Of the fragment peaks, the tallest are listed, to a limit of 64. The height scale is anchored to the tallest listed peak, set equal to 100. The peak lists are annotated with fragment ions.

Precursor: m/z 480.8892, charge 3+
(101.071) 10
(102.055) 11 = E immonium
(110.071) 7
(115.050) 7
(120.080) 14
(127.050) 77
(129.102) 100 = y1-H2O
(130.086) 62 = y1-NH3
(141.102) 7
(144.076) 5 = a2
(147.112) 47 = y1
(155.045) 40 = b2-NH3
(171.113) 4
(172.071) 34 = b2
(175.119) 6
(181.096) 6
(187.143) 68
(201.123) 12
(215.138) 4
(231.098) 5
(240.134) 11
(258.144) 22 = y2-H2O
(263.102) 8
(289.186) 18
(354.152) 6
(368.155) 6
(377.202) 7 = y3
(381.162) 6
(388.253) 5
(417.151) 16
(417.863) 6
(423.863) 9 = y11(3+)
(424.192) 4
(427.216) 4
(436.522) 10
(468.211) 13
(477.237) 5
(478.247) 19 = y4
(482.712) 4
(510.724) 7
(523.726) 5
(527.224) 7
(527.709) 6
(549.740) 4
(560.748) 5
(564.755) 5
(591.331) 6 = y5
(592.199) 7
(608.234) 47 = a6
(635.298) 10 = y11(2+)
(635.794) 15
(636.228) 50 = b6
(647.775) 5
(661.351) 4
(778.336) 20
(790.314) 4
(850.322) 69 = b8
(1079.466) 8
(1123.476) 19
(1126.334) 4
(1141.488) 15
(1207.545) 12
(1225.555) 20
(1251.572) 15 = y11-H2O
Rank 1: GNPTVEVDLTTEK plus a calcium ion in place of two protons (+37.947 Da), site not determined
Confidence: 90%
Protein match: phosphopyruvate hydratase (DASC09_020680, A0AAV5QIS0)
Residues: 16-28

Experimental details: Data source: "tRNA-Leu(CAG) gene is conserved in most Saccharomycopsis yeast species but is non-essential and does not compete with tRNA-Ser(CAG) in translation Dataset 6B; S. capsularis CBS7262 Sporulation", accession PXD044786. Species sampled: Saccharomycopsis capsularis. Sample details: strain: CBS7262; material: cells; treatment: sporulation conditions; medium: YM agar; time: 24 days at 25°C. Digest: trypsin. The instrument in this experiment was Q Exactive. The peak lists were processed by MaxQuant, which moves fragments of known charge to their 1+ m/z.